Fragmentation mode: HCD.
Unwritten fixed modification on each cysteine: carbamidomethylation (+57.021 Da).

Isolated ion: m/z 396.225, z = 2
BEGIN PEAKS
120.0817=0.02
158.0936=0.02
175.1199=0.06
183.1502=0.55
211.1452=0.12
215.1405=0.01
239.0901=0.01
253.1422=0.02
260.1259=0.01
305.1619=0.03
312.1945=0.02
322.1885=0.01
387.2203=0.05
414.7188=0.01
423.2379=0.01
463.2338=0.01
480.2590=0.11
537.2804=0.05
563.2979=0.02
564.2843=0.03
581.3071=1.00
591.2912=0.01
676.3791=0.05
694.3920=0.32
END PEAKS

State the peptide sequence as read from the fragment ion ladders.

The precursor is at m/z 396.225, its charge is 2+, and its neutral mass is 790.435 Da.

From the C-terminus, the y series, with water plus one proton (19.018) as its origin:
y1 175.1199: +156.1021 = R
y2 322.1885: +147.0686 = F
y3 423.2379: +101.0494 = T
y4 480.2590: +57.0211 = G
y5 581.3071: +101.0481 = T
y6 694.3920: +113.0849 = L/I
Between the last y ion and the whole peptide (MH+): 97.05 = P

b series, read from the N-terminus, starting from a proton (1.007):
b2 211.1452: +210.1379 = tentatively L/I + P, order unknown
b3 312.1945: +101.0493 = T

The peptide in the match is PITGTFR, at 790.434 Da by calculation. Caveat: nothing in these steps tells L from I.

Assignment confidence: 0.99
Assignments:
| m/z | ion |
|---|---|
| 581.31 | y5 |
| 183.15 | a2 |
| 694.39 | y6 |
| 211.15 | b2 |
| 480.26 | y4 |
| 175.12 | y1 |
| 676.38 | y6-18 |
| 387.22 | precursor-18^2 |
| 564.28 | y5-17 |
| 305.16 | y2-17 |
| 563.30 | y5-18 |
| 158.09 | y1-17 |
| 120.08 | immonium F |
| 312.19 | b3 |
| 322.19 | y2 |
| 463.23 | y4-17 |
| 215.14 | int. IT |
| 260.13 | int. TGT |
| 423.24 | y3 |